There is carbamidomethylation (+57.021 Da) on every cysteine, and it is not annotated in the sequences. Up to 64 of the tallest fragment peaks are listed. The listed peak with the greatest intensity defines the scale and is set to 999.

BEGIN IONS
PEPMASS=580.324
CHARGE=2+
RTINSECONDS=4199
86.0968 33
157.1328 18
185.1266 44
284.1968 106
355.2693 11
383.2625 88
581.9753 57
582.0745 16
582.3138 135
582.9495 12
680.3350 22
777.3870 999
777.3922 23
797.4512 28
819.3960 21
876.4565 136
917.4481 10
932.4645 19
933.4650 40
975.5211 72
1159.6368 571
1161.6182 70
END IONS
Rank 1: ALVVPFTQER [0.90]
Theoretical neutral mass: 1158.6397 Da
Intensity explained: 83%
Bond coverage: 4 of 9
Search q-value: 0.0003
Fragment annotation: {"86.0968": "immonium L/I", "157.1328": "a_2", "185.1266": "b_2", "284.1968": "b_3", "355.2693": "a_4", "383.2625": "b_4", "680.3350": "y_5", "777.3870": "y_6", "876.4565": "y_7", "975.5211": "y_8", "1159.6368": "p"}

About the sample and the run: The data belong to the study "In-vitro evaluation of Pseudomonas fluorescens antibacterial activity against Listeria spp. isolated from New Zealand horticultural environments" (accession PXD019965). Origin (species): Pseudomonas fluorescens. Conditions of this sample: material: cells; medium: BHI broth; time: 24 h growth; extract: whole-cell lysate, tryptic digest. Peptides were produced with trypsin as the protease. The experiment used TripleTOF 6600 as its mass spectrometer.